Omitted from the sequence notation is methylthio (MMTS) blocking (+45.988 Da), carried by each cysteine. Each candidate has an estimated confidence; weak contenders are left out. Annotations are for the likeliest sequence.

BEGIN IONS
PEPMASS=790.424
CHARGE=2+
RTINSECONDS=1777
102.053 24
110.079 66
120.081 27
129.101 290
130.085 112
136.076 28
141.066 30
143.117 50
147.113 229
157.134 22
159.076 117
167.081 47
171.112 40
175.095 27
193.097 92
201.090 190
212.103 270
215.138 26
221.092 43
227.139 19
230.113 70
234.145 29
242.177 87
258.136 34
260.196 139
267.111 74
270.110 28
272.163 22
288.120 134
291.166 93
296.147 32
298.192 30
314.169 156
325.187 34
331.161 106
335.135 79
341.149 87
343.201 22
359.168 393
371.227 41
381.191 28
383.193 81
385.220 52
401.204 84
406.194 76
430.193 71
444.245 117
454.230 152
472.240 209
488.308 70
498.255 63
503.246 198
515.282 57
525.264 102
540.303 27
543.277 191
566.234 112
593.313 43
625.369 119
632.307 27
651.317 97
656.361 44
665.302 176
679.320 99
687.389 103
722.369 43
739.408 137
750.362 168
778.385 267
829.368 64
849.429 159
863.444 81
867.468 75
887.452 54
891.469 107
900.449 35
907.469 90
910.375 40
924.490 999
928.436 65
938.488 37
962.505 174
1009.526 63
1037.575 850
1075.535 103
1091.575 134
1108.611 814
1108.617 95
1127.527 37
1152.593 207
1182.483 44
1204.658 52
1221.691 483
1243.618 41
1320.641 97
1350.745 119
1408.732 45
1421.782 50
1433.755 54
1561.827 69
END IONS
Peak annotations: 147.113 y1, 260.196 y2, 488.308 y4, 625.369 y5, 739.408 y6, 867.468 y7, 924.490 y8, 1037.575 y9, 1108.611 y10, 1221.691 y11, 1350.745 y12, 1421.782 y13, 159.076 b2, 230.113 b3, 472.240 b5, 543.277 b6, 656.361 b7, 1320.641 b13, 1433.755 b14, 129.101 y1-H2O, 130.085 y1-NH3, 907.469 y8-NH3, 1091.575 y10-NH3, 1204.658 y11-NH3, 141.066 b2-H2O, 212.103 b3-H2O, 341.149 b4-H2O, 454.230 b5-H2O, 525.264 b6-H2O, 444.245 a5, 515.282 a6, 143.117 internal LG-CO, 171.112 internal LG, 267.111 internal HE, 270.110 internal SAE-H2O, 288.120 internal SAE, 314.169 internal AEL, 401.204 internal SAEL, 102.053 immonium E
Plausible peptides: {"ASAELALGQNHEVLK": 0.99}
Chemical formula: C68H114N20O23
Calculated monoisotopic mass: 1578.8366 Da
Matched intensity: 59%
Backbone bonds with an ion: 12 of 14
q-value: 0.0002
Precursor neutral mass: 1578.833 Da

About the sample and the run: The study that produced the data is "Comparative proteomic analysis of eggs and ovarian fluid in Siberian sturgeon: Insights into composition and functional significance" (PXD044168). Source species: Acipenser baerii. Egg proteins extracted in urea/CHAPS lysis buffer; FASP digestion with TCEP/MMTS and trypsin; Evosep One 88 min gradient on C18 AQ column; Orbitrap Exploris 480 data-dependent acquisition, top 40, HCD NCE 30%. Peptides were generated by digestion with trypsin. Tandem mass spectra were obtained on Orbitrap Exploris 480.